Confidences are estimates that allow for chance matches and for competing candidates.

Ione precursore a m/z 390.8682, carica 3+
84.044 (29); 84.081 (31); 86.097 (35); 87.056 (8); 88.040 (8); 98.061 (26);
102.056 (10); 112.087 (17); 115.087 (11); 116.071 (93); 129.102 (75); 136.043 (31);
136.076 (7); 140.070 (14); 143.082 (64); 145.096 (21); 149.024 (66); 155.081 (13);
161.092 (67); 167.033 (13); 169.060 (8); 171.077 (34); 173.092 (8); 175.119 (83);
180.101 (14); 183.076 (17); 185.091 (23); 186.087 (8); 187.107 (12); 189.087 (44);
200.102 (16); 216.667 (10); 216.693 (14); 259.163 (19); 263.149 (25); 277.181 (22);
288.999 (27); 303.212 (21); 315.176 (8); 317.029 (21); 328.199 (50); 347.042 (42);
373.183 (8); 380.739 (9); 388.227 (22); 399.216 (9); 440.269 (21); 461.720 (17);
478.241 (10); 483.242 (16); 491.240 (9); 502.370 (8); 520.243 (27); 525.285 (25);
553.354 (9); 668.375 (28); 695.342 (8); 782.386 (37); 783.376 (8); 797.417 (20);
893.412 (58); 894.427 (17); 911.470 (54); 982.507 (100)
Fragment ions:
ion	m/z
y1	175.12
y2	303.21
y3	440.27
y4	553.35
y4(2+)	277.18
y5	668.38
y6	797.42
y6(2+)	399.22
y7	911.47
y8	982.51
b2	189.09
y7-NH3	894.43
y8-NH3(2+)	483.24
b2-H2O	171.08
a2	161.09
imm E-H2O	84.04
imm K-NH3	84.08
imm L/I	86.10
imm N	87.06
imm D	88.04
imm E	102.06
imm R-NH3	112.09
Proposed peptides:
#1 STANEDIHKR | 99%
PTMs: none | Elemental formula: C47H79N17O18 | Theoretical neutral mass: 1169.5789 Da | Error: +3.3 ppm | Precursor neutral mass: 1169.583 Da

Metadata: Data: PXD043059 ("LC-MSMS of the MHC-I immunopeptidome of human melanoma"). Sample: Homo sapiens. Experimental condition: extract: MHC class I immunoprecipitated peptides. Peptides analyzed as is, no protease digest. The mass spectrometer used for acquisition was orbitrap.